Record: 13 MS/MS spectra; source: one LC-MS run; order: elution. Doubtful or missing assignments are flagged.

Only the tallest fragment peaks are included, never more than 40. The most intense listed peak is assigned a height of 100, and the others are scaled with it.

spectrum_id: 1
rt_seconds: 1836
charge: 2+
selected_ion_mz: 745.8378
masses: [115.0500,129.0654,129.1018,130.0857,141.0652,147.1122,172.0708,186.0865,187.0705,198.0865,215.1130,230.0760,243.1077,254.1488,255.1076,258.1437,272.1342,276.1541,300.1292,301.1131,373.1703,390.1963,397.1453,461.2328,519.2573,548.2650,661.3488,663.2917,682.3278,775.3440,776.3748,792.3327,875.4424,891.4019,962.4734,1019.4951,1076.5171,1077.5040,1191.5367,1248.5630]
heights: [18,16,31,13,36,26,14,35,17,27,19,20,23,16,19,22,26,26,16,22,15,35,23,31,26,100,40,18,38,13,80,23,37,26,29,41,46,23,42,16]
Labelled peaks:
147.1122,y1 +K
663.2917,y6
792.3327,y7 +E
891.4019,y8 +V
187.0705,b2 +EG
129.1018,y1-H2O
130.0857,y1-NH3
Best hit: EGINGEVEEESNGK (confidence 90%)
Matched intensity: 13% | Backbone bonds with an ion: 5 of 13 | Measured neutral mass: 1489.661 Da | Order not fixed by the main ion series: E1-G2, I3-E6, E9-G13

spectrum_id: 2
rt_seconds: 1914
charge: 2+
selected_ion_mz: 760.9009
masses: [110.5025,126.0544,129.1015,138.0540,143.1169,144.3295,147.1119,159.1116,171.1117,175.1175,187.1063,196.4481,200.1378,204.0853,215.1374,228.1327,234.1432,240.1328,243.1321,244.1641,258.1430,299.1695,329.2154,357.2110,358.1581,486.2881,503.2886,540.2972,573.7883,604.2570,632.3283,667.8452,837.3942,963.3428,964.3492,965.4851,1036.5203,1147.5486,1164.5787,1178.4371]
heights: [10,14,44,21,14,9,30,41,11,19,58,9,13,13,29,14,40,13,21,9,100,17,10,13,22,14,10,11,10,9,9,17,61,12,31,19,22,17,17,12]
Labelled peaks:
147.1119,y1 +K
234.1432,y2 +S
837.3942,y7
965.4851,y8 +K
1036.5203,y9 +A
1164.5787,y10 +Q
632.3283,y11++ +V
667.8452,y12++ +A
187.1063,b2 +SV
258.1430,b3 +A
357.2110,b4 +V
129.1015,y1-H2O
1147.5486,y10-NH3
573.7883,y10-H2O++
240.1328,b3-H2O
159.1116,a2
329.2154,a4
143.1169,internal-VA-CO
171.1117,internal-VA
200.1378,internal-AK
228.1327,internal-VQ
299.1695,internal-AVQ
604.2570,internal-PETFE
Best hit: SVAVQAKPETFESK (confidence 99%)
Matched intensity: 69% | Backbone bonds with an ion: 8 of 13 | Measured neutral mass: 1519.787 Da | Order not fixed by the main ion series: S1-V2, P8-E12

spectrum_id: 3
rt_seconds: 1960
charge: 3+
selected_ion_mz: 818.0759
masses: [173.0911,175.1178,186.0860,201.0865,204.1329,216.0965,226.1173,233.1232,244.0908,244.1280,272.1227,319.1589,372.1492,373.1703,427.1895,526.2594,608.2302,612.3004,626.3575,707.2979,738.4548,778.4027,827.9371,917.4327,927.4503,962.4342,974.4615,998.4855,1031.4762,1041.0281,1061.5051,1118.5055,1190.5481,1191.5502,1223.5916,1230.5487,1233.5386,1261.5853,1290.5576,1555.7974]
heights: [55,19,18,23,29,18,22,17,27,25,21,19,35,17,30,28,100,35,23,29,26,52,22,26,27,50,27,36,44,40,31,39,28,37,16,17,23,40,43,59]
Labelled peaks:
175.1178,y1 +R
738.4548,y6
1555.7974,y15
778.4027,y15++
827.9371,y16++ +V
1041.0281,y20++
244.0908,b2 +NE
372.1492,b3 +Q
216.0965,a2
373.1703,internal-PTSS
427.1895,internal-QPSN
526.2594,internal-PSNQV
Best hit: NEQPSNQVPTSSASSEAPQKPIR (confidence 90%)
Matched intensity: 29% | Backbone bonds with an ion: 6 of 22 | Measured neutral mass: 2451.206 Da | Order not fixed by the main ion series: N1-E2, P4-Q7, P9-A17, P18-I22
Likely interfering peptide: GTGQGDSGGPLVC(+57.02)EDGK [z=2] - y2 204.1329, y3 319.1589, y5 608.2302, y6 707.2979, y8 917.4327, y9 974.4615, y10 1031.4762, y11 1118.5055, y12 1233.5386, y13 1290.5576

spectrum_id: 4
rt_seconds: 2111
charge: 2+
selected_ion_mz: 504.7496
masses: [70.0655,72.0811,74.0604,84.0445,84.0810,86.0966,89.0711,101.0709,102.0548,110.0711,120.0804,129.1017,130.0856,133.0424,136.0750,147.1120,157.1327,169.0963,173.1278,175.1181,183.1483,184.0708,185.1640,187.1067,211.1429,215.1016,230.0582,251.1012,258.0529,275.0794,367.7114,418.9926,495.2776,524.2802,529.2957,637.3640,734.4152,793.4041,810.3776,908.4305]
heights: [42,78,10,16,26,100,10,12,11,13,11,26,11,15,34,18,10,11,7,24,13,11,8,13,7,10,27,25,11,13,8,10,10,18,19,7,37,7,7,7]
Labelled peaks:
175.1181,y1 +R
524.2802,y4 +YVS
637.3640,y5 +I
734.4152,y6 +P
367.7114,y6++
275.0794,b2 +C(+57.02)N
258.0529,b2-NH3
133.0424,a1
169.0963,internal-VS-H2O
183.1483,internal-PI-CO
187.1067,internal-VS
211.1429,internal-PI
70.0655,imm(P)
72.0811,imm(V)
86.0966,imm(L/I)
136.0750,imm(Y)
Best hit: C(+57.02)NPIYVSR (confidence 99%)
Matched intensity: 57% | Backbone bonds with an ion: 4 of 7 | Measured neutral mass: 1007.485 Da | Order not fixed by the main ion series: C1-N2, Y5-S7

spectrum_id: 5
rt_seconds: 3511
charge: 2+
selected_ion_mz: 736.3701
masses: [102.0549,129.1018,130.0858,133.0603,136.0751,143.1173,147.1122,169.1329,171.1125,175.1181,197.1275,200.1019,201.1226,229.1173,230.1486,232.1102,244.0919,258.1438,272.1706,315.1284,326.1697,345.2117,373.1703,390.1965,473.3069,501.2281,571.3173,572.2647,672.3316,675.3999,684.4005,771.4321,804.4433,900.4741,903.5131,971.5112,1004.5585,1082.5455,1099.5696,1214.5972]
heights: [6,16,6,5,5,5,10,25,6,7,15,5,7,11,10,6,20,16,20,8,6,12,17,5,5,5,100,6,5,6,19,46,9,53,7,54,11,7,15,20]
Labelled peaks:
175.1181,y1 +R
272.1706,y2 +P
571.3173,y5 +PTT
684.4005,y6 +L
771.4321,y7 +S
900.4741,y8 +E
971.5112,y9 +A
1099.5696,y10 +Q
1214.5972,y11 +D
258.1438,b3 +SGI
373.1703,b4 +D
501.2281,b5 +Q
572.2647,b6 +A
1082.5455,y10-NH3
230.1486,a3
143.1173,internal-GI-CO
171.1125,internal-GI
200.1019,internal-QA
201.1226,internal-SL
229.1173,internal-ID
244.0919,internal-DQ
315.1284,internal-DQA
102.0549,imm(E)
Best hit: SGIDQAESLPTTPR (confidence 99%)
Matched intensity: 75% | Backbone bonds with an ion: 9 of 13 | Measured neutral mass: 1470.726 Da | Order not fixed by the main ion series: S1-I3, P10-T12

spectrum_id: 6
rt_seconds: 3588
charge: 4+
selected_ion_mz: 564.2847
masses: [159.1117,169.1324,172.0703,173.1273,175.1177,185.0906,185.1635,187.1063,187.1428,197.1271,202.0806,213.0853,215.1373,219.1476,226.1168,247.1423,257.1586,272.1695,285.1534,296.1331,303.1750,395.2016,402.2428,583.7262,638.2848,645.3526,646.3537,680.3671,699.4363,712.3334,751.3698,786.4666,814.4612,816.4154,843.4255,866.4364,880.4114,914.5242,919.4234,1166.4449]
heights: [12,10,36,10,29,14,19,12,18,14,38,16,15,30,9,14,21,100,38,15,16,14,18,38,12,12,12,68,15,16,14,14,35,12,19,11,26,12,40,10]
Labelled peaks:
175.1177,y1 +R
303.1750,y2 +Q
919.4234,y8
296.1331,b3 +ASH
395.2016,b4 +V
Best hit: ASHVIGGGDQSVVKPMTSAEQR (confidence 60%)
Measured neutral mass: 2253.110 Da

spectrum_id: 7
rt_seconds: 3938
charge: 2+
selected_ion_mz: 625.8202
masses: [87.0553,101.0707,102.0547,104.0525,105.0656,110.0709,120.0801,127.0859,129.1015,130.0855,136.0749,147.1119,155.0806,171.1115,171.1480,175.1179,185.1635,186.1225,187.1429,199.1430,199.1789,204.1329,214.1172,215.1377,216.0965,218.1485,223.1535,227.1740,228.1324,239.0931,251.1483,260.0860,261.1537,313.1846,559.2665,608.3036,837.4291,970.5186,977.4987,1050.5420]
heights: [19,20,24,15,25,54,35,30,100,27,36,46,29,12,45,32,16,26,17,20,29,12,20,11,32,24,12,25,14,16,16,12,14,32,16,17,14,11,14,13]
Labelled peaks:
147.1119,y1 +K
261.1537,y2 +N
608.3036,y5 +EAF
216.0965,b2 +SQ
129.1015,y1-H2O
130.0855,y1-NH3
87.0553,imm(N)
101.0707,imm(Q)
102.0547,imm(E)
120.0801,imm(F)
Best hit: SQTNLVEAFNK (confidence 90%)
Matched intensity: 34% | Backbone bonds with an ion: 4 of 10 | Measured neutral mass: 1249.626 Da | Order not fixed by the main ion series: S1-Q2, T3-V6, E7-F9

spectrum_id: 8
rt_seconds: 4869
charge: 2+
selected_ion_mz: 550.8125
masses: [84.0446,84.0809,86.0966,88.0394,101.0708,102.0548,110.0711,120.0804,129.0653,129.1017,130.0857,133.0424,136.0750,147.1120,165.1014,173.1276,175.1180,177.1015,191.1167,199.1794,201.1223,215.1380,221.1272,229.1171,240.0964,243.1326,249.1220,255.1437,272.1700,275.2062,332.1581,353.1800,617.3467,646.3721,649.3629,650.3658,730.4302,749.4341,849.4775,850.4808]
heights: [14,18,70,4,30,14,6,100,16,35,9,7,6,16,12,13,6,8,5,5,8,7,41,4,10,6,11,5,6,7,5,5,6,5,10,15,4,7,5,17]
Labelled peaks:
147.1120,y1 +K
617.3467,y5
730.4302,y6 +I
129.1017,y1-H2O
130.0857,y1-NH3
240.0964,b2-H2O
353.1800,b3-H2O
102.0548,a1
84.0446,imm(E-H2O)
84.0809,imm(K-NH3)
86.0966,imm(L/I)
101.0708,imm(Q)
Best hit: EQLIEVIEK (confidence 55%); else LEQLLDEIK (confidence 35%)
Different peptides fit this precursor.
Measured neutral mass: 1099.610 Da

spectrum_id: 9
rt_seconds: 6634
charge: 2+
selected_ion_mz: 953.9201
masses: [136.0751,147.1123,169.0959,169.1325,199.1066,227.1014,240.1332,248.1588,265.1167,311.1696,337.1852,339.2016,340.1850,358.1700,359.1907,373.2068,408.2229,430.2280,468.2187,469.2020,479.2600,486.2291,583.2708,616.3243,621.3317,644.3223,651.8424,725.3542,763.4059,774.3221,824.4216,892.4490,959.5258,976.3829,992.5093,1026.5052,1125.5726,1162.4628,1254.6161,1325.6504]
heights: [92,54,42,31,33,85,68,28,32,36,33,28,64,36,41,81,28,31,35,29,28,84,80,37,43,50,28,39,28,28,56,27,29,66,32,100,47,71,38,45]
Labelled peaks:
147.1123,y1 +K
359.1907,y3 +PD
430.2280,y4 +A
774.3221,y8
976.3829,y10 +SD
1162.4628,y11 +W
265.1167,a2
340.1850,internal-PEL
136.0751,imm(Y)
Best hit: YEPELLWSDGDGDAPDK (confidence 90%)
Matched intensity: 26% | Backbone bonds with an ion: 6 of 16 | Measured neutral mass: 1905.826 Da | Order not fixed by the main ion series: Y1-L6, S8-D9, G10-D13, P15-D16

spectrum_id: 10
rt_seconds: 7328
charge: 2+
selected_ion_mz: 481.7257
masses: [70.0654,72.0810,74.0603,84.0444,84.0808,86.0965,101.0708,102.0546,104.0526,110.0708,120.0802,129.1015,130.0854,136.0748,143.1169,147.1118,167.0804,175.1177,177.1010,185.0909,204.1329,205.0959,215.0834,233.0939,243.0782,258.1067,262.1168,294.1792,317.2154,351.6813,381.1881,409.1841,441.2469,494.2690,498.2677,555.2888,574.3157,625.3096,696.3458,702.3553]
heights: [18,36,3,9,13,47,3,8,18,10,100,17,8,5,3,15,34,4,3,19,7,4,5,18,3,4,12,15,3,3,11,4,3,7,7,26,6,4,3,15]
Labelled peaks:
147.1118,y1 +K
294.1792,y2 +F
441.2469,y3 +F
498.2677,y4 +G
555.2888,y5 +G
702.3553,y6 +F
351.6813,y6++
129.1015,y1-H2O
130.0854,y1-NH3
243.0782,b2-H2O
102.0546,a1
233.0939,a2
177.1010,internal-FG-CO
205.0959,internal-FG
262.1168,internal-FGG
409.1841,internal-FGGF
84.0444,imm(E-H2O)
84.0808,imm(K-NH3)
104.0526,imm(M)
120.0802,imm(F)
Best hit: EMFGGFFK (confidence 99%)
Matched intensity: 57% | Backbone bonds with an ion: 6 of 7 | Measured neutral mass: 961.437 Da | Order not fixed by the main ion series: E1-M2
Likely interfering peptide: HGSVIMAAVGEAIGK [z=3] - y2 204.1329, y3 317.2154, b4 381.1881, b5 494.2690, y6 574.3157, b6 625.3096, b7 696.3458

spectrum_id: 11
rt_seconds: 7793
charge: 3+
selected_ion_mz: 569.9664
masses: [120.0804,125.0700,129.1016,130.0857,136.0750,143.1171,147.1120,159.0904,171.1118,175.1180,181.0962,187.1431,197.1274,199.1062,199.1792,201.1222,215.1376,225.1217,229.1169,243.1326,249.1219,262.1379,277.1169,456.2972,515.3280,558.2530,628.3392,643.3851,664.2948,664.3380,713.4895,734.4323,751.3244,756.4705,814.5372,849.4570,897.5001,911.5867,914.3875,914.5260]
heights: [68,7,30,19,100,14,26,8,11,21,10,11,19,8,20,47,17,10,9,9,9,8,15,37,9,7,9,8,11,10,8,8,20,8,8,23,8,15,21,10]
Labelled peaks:
175.1180,y1 +R
515.3280,y4 +QVL
643.3851,y5 +Q
756.4705,y6 +L
136.0750,imm(Y)
Best hit: NPPDYHDILQQVLR (confidence 85%)
Matched intensity: 20% | Backbone bonds with an ion: 4 of 13 | Measured neutral mass: 1706.877 Da | Order not fixed by the main ion series: N1-I8, Q11-L13

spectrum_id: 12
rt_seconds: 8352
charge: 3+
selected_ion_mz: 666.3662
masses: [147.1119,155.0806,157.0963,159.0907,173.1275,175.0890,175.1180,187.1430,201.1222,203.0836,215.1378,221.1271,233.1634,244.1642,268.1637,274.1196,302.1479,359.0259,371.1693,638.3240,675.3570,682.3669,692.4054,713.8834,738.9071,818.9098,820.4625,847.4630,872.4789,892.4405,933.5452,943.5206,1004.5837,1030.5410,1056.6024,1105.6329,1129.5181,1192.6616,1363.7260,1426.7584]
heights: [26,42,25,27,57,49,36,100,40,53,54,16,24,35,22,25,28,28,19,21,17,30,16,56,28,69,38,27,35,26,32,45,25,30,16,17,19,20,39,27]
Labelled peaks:
147.1119,y1 +K
244.1642,y2 +P
872.4789,y8
943.5206,y9 +A
1056.6024,y10 +I
1426.7584,y13 +PSW
713.8834,y13++
847.4630,y16++ +PGI
157.0963,b2 +GV
268.1637,internal-PGI
302.1479,internal-FPG
371.1693,internal-PSW
638.3240,internal-PGIPSW
159.0907,imm(W)
Best hit: GVFPGIPSWIAGNTEVKPK (confidence 90%)
Matched intensity: 31% | Backbone bonds with an ion: 8 of 18 | Measured neutral mass: 1996.077 Da | Order not fixed by the main ion series: G1-V2, P4-I6, P7-W9, G12-K17
Likely interfering peptide: MAATFIGNSTAIQELFKR [z=3] - y1 175.1180, b2 203.0836, b3 274.1196, y5 692.4054, y6 820.4625, y7 933.5452, y8 1004.5837, y9 1105.6329, y10 1192.6616, y12 1363.7260

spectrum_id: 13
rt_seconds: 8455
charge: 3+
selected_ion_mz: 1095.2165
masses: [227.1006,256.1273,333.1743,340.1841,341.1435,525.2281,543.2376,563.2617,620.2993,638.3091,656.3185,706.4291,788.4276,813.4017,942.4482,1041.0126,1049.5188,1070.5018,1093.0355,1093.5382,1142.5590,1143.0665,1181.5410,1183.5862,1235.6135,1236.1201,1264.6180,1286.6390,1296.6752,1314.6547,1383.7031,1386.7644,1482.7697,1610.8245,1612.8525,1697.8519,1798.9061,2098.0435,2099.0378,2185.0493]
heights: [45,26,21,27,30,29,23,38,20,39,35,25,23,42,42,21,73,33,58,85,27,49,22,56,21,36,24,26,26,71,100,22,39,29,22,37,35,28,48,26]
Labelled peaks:
333.1743,y3 +GEK
563.2617,y5 +TE
813.4017,y7 +HL
942.4482,y8 +E
1070.5018,y9 +Q
1183.5862,y10 +L
1296.6752,y11 +L
1383.7031,y12 +S
1482.7697,y13 +V
1610.8245,y15 +GA
1697.8519,y16 +S
1798.9061,y17 +T
2098.0435,y20 +PAM
1049.5188,y20++
2185.0493,y21 +S
1093.0355,y21++
1142.5590,y22++ +V
1235.6135,y24++ +SV
1314.6547,y26++ +GT
543.2376,b6
656.3185,b7 +L
1041.0126,y20-NH3++
525.2281,b6-H2O
638.3091,b7-H2O
227.1006,internal-PE
256.1273,internal-SPA
340.1841,internal-PEL
341.1435,internal-GGPE
1093.5382,y21++ M+1
1143.0665,y22++ M+1
1236.1201,y24++ M+1
2099.0378,y20 M+1
Best hit: TTGGPELGTSVVSPAMTSGAVSLLQEHLTEGEK (confidence 99%)
Matched intensity: 88% | Backbone bonds with an ion: 18 of 32 | Measured neutral mass: 3282.628 Da | Order not fixed by the main ion series: T1-E6, G8-T9, S10-V11, P14-M16, G19-A20, H27-L28, T29-E30, G31-K33

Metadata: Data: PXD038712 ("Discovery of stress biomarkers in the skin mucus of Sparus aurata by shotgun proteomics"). This sample is of Sparus aurata origin. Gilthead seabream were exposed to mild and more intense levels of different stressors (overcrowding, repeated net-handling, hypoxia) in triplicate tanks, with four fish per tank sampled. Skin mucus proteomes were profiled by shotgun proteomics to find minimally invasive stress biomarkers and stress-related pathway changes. Proteins were cut into peptides with trypsin. MS instrument: Q Exactive.